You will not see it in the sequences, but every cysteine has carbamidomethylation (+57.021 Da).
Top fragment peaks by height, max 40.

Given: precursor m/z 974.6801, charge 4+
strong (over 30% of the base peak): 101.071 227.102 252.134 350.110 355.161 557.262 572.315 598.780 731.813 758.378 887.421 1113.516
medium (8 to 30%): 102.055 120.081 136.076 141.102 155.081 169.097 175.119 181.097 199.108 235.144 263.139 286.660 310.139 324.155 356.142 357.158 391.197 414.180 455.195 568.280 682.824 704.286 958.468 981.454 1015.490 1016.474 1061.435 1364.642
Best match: YVEPPEMIGPM[Oxidation]LPEQFSDEVEPAT[Phospho]PEEGEPATQR [weak, 45%]; or YVEPPEM[Oxidation]IGPMLPEQFSDEVEPAT[Phospho]PEEGEPATQR [weak, 40%]
The peaks do not settle the modification site.
From protein: G antigen 10 (GAGE10, A6NGK3)
Organism: Homo sapiens
Peaks accounted for for the first candidate:
- 101.071: Imm-Q
- 102.055: Imm-E
- 120.081: Imm-F
- 136.076: Imm-Y
- 141.102: PA-28 internal
- 155.081: GP internal
- 169.097: PA internal
- 175.119: y1
- 199.108: EP-28 internal
- 227.102: EP internal
- 235.144: a2
- 263.139: b2
- 286.660: y5^2
- 324.155: EPP internal
- 350.110: PAT[Phospho] internal
- 355.161: PEQ internal
- 356.142: PEE internal
- 455.195: PPEM internal
- 557.262: y10^2
- 568.280: b5-18
- 572.315: y5
- 598.780: y11-98^2
- 682.824: y13-98^2
- 704.286: PEQFSD internal
- 731.813: y13^2
- 758.378: y7
- 887.421: y8
- 1016.474: b9
- 1364.642: y13-98

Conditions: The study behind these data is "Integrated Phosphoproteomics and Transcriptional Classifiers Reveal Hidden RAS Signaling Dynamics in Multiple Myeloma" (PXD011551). Sample species: Homo sapiens. Experimental condition: health: multiple myeloma; strain: AMO-1; extract: phosphopeptide enrichment (Fe3+-IMAC). The peptides result from digestion with trypsin. Note that the data were acquired on Q Exactive Plus with HCD fragmentation.